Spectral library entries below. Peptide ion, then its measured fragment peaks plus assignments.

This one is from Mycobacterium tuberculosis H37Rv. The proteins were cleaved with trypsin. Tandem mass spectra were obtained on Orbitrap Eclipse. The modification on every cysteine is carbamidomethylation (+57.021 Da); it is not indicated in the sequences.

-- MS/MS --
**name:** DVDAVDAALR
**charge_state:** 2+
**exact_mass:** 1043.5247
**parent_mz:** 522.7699
Mass,Abundance,label
127.087,37,
136.076,99,
142.087,42,
157.134,73,
159.077,44,int. DA-CO
169.097,33,
175.119,103,y1+
185.128,45,
187.071,35,int. DA
187.108,1000,a2+
201.124,31,
215.103,205,b2+
235.145,86,
263.140,22,
286.141,29,int. VDA
300.157,28,
314.136,38,
330.131,317,b3+
359.242,40,y3+
401.168,141,b4+
429.199,29,
430.279,284,y4+
486.759,25,
487.266,143,
503.296,150,
533.284,42,
545.307,460,y5+
616.378,81,
644.375,359,y6+
696.350,41,
715.412,312,y7+
745.420,45,
783.381,257,
812.430,36,y8-H2O+
813.419,26,y8-NH3+
830.438,1000,y8+
860.448,151,
931.484,72,
939.490,22,
946.444,64,
Probability correct: 99%

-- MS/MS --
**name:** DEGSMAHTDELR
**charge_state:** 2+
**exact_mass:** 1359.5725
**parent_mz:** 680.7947
Mass,Abundance,label
128.883,80,
131.557,99,
132.324,81,
149.045,83,
161.747,86,
175.120,339,y1+
181.660,306,
194.897,107,
198.109,111,
217.083,190,a2+
221.085,122,
245.079,290,b2+
249.043,119,
276.158,167,
288.205,328,y2+
302.100,174,b3+
330.193,1000,
332.200,199,
371.124,106,b4-H2O+
385.696,192,y6++
389.134,164,b4+
417.249,200,y3+
519.296,670,
532.280,143,y4+
537.306,164,
549.760,143,y10-H2O++
558.759,181,y10++
559.266,220,
623.288,144,y11++
633.325,401,y5+
637.295,390,
663.306,304,
671.797,209,precursor-H2O++
672.298,277,precursor-NH3++
688.594,133,
770.389,604,y6+
841.426,499,y7+
972.457,189,y8+
1059.502,147,y9+
1116.521,239,y10+
Probability correct: 99%